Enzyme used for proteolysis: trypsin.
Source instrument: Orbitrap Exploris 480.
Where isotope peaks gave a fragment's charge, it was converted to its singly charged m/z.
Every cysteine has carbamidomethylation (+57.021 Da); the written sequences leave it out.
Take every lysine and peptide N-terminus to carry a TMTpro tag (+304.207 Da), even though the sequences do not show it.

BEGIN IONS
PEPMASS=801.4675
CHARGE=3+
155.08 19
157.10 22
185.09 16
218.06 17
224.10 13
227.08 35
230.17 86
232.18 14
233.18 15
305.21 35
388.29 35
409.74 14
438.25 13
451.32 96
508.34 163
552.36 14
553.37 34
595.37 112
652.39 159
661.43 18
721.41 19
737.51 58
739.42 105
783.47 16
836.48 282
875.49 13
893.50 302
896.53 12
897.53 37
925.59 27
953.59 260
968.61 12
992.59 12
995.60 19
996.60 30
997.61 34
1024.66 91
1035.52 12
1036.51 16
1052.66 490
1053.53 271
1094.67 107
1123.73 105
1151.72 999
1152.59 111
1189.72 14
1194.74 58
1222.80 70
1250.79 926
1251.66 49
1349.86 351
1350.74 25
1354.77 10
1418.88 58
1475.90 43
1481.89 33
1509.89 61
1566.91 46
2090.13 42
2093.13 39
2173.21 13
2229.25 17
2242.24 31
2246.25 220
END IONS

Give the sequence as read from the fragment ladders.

The precursor sits at m/z 801.4675 with charge 3+, so the neutral mass is 2401.381 Da.

Here is the y series, read from the C-terminus and starting from water plus a proton (19.018):
y1 451.32: +432.30 = K(+304.21)
y2 508.34: +57.02 = G
y3 595.37: +87.03 = S
y4 652.39: +57.02 = G
y5 739.42: +87.03 = S
y6 836.48: +97.06 = P
y7 893.50: +57.02 = G
y8 1053.53: +160.03 = C(+57.02)
y9 1152.59: +99.06 = V
y10 1251.66: +99.07 = V
y11 1350.74: +99.08 = V
End of the y ladder to MH+: 1051.65 = unidentified residues

b ions: N-terminus first, starting mass one proton (1.007):
b1 737.51: +736.50 = K(+304.21) with the terminal +304.21
b3 953.59: +216.08 = a gap consistent with D + T, or E + S
b4 1052.66: +99.07 = V
b5 1151.72: +99.06 = V
b6 1250.79: +99.07 = V
b7 1349.86: +99.07 = V
b8 1509.89: +160.03 = C(+57.02)
b9 1566.91: +57.02 = G

Together the steps give K(216.08 Da)VVVVCGPSGSGK, with each open stretch written as its mass.

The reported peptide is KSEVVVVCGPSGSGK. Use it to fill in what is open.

216.08 = SE (calculated 216.075)
Its calculated mass is 2401.382 Da, and the precursor gives 2401.381.

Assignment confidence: 0.99
Assignments: int GP = 155.08; int PS-CO = 157.10; int PS = 185.09; int CG = 218.06; cleaved tag = 305.21; y6-H2O(2+) = 409.74; y7-H2O(2+) = 438.25; y1 = 451.32; y2 = 508.34; y3 = 595.37; y4 = 652.39; y5-H2O = 721.41; b1 = 737.51; y5 = 739.42; y6 = 836.48; y7-H2O = 875.49; y7 = 893.50; a3 = 925.59; b3 = 953.59; a4 = 1024.66; y8-H2O = 1035.52; y8-NH3 = 1036.51; b4 = 1052.66; y8 = 1053.53; a5 = 1123.73; b5 = 1151.72; y9 = 1152.59; a6 = 1222.80; b6 = 1250.79; y10 = 1251.66; b7 = 1349.86; y11 = 1350.74; a8 = 1481.89; b8 = 1509.89; b9 = 1566.91